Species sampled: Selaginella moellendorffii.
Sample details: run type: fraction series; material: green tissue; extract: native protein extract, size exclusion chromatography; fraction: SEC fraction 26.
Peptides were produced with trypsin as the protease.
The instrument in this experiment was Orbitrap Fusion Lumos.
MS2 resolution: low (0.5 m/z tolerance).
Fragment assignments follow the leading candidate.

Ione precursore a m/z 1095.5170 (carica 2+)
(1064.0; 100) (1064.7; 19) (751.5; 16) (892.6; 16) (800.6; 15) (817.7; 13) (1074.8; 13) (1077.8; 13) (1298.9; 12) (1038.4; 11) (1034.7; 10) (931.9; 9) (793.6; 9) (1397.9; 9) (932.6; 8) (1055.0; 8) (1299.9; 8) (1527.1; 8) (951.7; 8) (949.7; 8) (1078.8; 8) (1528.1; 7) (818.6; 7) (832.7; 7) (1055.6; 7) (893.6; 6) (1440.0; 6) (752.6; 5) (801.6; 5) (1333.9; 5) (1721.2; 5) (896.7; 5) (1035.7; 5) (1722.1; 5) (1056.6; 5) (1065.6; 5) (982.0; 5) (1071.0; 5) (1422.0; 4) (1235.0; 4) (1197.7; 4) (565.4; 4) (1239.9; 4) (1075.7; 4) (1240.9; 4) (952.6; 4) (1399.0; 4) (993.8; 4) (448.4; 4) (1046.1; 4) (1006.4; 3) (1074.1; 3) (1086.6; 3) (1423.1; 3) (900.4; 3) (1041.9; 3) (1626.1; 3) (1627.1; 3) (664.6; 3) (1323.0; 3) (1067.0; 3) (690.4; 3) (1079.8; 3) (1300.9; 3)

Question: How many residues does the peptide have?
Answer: 21 residues in total.

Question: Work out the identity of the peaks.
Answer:
* 565.4 = y5
* 751.5 = y7 +GE
* 951.7 = y9 +TV
* 1197.7 = y11 +VM(+15.99)
* 1298.9 = y12 +T
* 1397.9 = y13 +V
* 1527.1 = y14 +E
* 896.7 = y17++ +AGH
* 1038.4 = y20++ +LVA
* 664.6 = b7
* 793.6 = b8 +E
* 892.6 = b9 +V
* 993.8 = b10 +T
* 1239.9 = b12 +VM(+15.99)
* 1440.0 = b14 +TV
* 1626.1 = b16 +GE
* 1074.8 = b11-H2O
* 1323.0 = b13-H2O
* 1422.0 = b14-H2O
* 752.6 = y7 13C
* 893.6 = b9 13C
* 952.6 = y9 13C
* 1075.7 = b11-H2O 13C
* 1240.9 = b12 13C
* 1299.9 = y12 13C
* 1399.0 = y13 13C
* 1423.1 = b14-H2O 13C
* 1528.1 = y14 13C
* 1627.1 = b16 13C

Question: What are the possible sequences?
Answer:
1. DLVAAGHEVTVM(+15.99)TVGEESSDK, probability 99%